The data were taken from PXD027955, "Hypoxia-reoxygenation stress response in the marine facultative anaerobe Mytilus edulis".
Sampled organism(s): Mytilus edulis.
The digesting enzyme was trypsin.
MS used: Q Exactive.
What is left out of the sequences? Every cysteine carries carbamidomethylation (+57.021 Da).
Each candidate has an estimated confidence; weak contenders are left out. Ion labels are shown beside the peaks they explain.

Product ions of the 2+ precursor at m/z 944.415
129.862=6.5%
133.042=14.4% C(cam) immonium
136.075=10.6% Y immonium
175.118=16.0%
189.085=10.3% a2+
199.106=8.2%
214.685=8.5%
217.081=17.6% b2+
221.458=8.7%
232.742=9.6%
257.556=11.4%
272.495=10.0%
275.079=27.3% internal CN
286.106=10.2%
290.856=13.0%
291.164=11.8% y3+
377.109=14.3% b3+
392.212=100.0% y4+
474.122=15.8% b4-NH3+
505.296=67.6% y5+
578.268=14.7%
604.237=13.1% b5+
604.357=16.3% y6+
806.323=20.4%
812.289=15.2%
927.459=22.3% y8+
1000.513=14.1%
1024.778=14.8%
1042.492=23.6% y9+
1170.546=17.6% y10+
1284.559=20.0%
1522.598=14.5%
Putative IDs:
- SECNLNQDCYVITGSK (0.99)
Mods: only the fixed ones
Molecular formula: C76H122N22O30S2
Intensity explained: 64%
Cleavages seen: 10 of 15
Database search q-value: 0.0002
Observed mass: 1886.815 Da
Residues the ladder does not order: S1-E2, N4-L5, C9-Y10, G14-K16